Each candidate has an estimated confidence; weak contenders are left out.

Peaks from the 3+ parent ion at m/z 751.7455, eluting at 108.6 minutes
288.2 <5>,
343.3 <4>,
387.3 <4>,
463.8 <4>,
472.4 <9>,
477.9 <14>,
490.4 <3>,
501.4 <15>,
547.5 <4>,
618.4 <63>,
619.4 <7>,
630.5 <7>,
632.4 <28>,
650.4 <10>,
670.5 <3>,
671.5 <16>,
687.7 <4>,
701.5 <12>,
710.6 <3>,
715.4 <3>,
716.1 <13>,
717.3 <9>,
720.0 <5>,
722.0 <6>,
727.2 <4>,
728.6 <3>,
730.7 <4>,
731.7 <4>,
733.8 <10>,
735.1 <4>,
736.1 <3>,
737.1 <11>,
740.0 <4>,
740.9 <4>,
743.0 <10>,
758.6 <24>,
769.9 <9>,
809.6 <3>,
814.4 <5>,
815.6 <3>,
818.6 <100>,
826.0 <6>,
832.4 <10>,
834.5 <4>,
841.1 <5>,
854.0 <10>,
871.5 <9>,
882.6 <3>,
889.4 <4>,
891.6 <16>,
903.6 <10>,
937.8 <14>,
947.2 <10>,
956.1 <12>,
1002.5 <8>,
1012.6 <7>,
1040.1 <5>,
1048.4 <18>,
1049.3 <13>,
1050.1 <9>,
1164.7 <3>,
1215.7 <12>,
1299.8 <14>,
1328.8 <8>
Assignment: [TMT6plex]-LETGAPRPPATVTN[Deamidated]AVSWR
ID confidence: confident
Mass error: +1.4 ppm; Bond coverage: 12 of 18; Protein match: AP-1 complex subunit mu-1 (AP1M1, Q9BXS5); Protein's organism: Homo sapiens; Neutral mass: 2252.215 Da; Order not shown by the fragments: P8-V12, T13-N14, S17-W18
Identified fragments:
* 547.5 = y(4)
* 618.4 = y(5)
* 834.5 = y(7)
* 1299.8 = y(12)
* 650.4 = y(12)++
* 728.6 = y(13)++
* 841.1 = y(16)++
* 891.6 = y(17)++
* 956.1 = y(18)++
* 472.4 = b(2)
* 630.5 = b(4)
* 701.5 = b(5)
* 477.9 = b(7)++
* 710.6 = b(12)++
* 818.6 = b(14)++
* 854.0 = b(15)++
* 903.6 = b(16)++
* 1040.1 = b(18)++
* 715.4 = y(6)-H2O
* 947.2 = b(17)++ or y(18)-H2O++
* 619.4 = y(5) M+1

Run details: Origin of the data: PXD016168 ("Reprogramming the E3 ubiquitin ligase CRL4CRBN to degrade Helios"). The specimen is from Homo sapiens. Sample details: run type: fraction series; strain: Jurkat; material: cells; health: T-cell acute lymphoblastic leukemia cell line; time: 4 hours; tmt channels: vehicle (DMSO) x3, ALV1 1 µM, ALV2 1 µM; fraction: 13. The digest was prepared with trypsin. Setup: Orbitrap Fusion Lumos, CID. Fragment masses are of low resolution, good to about 0.5 m/z.